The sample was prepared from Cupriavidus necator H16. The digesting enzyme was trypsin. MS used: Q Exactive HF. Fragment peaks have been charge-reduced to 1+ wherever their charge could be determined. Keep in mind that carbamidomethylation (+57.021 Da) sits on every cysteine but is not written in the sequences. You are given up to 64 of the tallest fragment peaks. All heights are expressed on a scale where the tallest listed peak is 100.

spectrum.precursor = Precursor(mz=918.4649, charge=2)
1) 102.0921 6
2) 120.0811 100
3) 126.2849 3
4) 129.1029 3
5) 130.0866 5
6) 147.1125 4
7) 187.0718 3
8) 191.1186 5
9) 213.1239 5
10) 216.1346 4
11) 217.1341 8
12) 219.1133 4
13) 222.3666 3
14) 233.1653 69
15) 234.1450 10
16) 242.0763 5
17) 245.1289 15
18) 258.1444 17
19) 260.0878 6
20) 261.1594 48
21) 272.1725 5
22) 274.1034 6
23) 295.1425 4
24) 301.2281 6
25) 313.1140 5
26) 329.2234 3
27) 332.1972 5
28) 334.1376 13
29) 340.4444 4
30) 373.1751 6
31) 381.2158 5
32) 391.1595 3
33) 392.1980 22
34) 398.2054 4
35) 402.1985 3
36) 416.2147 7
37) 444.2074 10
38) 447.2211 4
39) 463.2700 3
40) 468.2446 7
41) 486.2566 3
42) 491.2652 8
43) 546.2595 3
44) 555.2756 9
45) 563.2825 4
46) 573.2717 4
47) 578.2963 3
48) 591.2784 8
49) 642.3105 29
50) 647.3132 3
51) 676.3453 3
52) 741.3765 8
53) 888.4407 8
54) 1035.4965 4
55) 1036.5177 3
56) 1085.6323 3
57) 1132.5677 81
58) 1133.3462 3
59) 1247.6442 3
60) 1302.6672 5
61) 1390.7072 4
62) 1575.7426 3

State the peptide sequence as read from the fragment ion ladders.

Precursor m/z 918.4649 at 2+ works out to 1834.915 Da neutral mass.

The y-ion series, read from the C-terminus, with a start of 19.018 (water plus a proton):
y1 147.1125: +128.0947 = K
y2 234.1450: +87.0325 = S
y3 381.2158: +147.0708 = F
y4 468.2446: +87.0288 = S
y5 555.2756: +87.0310 = S
y6 642.3105: +87.0349 = S
y7 741.3765: +99.0660 = V
y8 888.4407: +147.0642 = F
y9 1035.4965: +147.0558 = F
y10 1132.5677: +97.0712 = P
y12 1302.6672: +170.0995 = a gap, perhaps A + V, or G + L/I
Gap between the last y ion and the whole peptide (MH+): 533.26 = a gap (residues unknown)

From a start of one proton (1.007), the b ions read from the N-terminal end:
b2 261.1594: +260.1521 = a gap, perhaps F + L/I
b3 332.1972: +71.0378 = A
b4 447.2211: +115.0239 = D
b6 591.2784: +144.0573 = a gap, perhaps G + S

b 447.2211 plus y 1302.6672 differs from the neutral mass plus two protons by 87.04 = S
b 591.2784 plus y 1302.6672 differs from the neutral mass plus two protons by 57.02 = G
b 591.2784 plus y 1132.5677 differs from the neutral mass plus two protons by 113.08 = L/I

Together the steps give [260.1521 Da]ADSGLPFFVSSSFSK, with each open stretch written as its mass. Mass does not tell L from I, so L stands for either.

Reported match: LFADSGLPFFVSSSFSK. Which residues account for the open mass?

LF weighs 260.152, for the gap of 260.1521.
Peptide mass: 1834.914 Da (calculated).

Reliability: near certain, 99%
Fragment ions: 147.11 = y1, 234.15 = y2, 381.22 = y3, 468.24 = y4, 555.28 = y5, 642.31 = y6, 741.38 = y7, 888.44 = y8, 1035.50 = y9, 1132.57 = y10, 1302.67 = y12, 1575.74 = y15, 261.16 = b2, 332.20 = b3, 447.22 = b4, 591.28 = b6, 129.10 = y1-H2O, 130.09 = y1-NH3, 216.13 = y2-H2O, 573.27 = b6-H2O, 233.17 = a2, 563.28 = a6, 187.07 = int. AD, 191.12 = int. FA-CO, 217.13 = int. PF-CO, 219.11 = int. FA, 242.08 = int. DSG-H2O, 245.13 = int. PF, 258.14 = int. SGL, 260.09 = int. DSG, 274.10 = int. ADS, 295.14 = int. FF, 334.14 = int. FAD, 392.20 = int. PFF, 491.27 = int. PFFV, 578.30 = int. PFFVS, 120.08 = immonium F